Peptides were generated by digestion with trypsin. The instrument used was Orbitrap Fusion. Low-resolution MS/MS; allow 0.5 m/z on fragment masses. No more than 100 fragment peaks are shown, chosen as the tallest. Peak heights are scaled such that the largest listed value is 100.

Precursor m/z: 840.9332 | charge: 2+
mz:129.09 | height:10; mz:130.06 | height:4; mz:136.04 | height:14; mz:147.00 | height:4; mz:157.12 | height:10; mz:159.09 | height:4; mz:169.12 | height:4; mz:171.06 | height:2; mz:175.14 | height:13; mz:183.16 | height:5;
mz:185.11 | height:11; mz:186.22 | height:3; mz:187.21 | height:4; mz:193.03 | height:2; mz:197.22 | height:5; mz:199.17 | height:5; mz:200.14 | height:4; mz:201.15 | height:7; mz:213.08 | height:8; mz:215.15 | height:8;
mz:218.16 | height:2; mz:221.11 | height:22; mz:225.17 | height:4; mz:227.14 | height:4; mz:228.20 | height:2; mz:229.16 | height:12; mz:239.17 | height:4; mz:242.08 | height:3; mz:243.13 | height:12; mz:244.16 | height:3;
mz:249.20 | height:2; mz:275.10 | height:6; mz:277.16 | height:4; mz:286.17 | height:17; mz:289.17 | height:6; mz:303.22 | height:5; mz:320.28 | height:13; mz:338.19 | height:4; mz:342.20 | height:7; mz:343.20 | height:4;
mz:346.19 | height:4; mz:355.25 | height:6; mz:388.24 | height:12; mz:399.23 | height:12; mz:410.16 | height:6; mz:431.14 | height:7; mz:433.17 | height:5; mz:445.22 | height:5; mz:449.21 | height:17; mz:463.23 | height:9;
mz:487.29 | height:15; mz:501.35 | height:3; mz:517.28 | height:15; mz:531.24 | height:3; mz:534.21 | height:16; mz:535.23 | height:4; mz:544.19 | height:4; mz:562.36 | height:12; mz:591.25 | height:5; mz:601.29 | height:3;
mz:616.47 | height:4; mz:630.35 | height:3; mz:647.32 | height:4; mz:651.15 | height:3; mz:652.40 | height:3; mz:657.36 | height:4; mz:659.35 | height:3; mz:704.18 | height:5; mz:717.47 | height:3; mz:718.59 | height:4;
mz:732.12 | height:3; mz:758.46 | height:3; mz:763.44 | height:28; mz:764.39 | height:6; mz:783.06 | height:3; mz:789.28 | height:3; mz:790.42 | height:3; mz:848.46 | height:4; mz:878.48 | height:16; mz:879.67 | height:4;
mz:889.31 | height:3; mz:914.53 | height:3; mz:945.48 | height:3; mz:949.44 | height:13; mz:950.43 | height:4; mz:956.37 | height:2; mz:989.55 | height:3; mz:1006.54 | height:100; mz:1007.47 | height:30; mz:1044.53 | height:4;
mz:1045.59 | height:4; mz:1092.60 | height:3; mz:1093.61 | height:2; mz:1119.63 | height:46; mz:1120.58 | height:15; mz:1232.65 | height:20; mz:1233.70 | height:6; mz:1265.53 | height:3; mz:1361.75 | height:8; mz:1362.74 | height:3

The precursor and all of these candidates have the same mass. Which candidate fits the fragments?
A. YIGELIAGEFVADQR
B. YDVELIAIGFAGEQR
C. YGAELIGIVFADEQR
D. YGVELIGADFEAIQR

The answer is D. The b and y ion matches total 6 for A, 5 for B, 8 for C and 17 for D.

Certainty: 0.99
Peak identities:
  157.12 y1-H2O
  175.14 y1
  193.03 a2
  221.11 b2
  286.17 y2-NH3
  303.22 y2
  320.28 b3
  399.23 y3-NH3
  449.21 b4
  487.29 y4
  534.21 a5
  562.36 b5
  616.47 y5
  647.32 a6
  657.36 b6-H2O
  763.44 y6
  764.39 y6 13C
  878.48 y7
  879.67 y7 13C
  949.44 y8
  950.43 y8 13C
  989.55 y9-NH3
  1006.54 y9
  1007.47 y9 13C
  1119.63 y10
  1120.58 y10 13C
  1232.65 y11
  1233.70 y11 13C
  1361.75 y12
  1362.74 y12 13C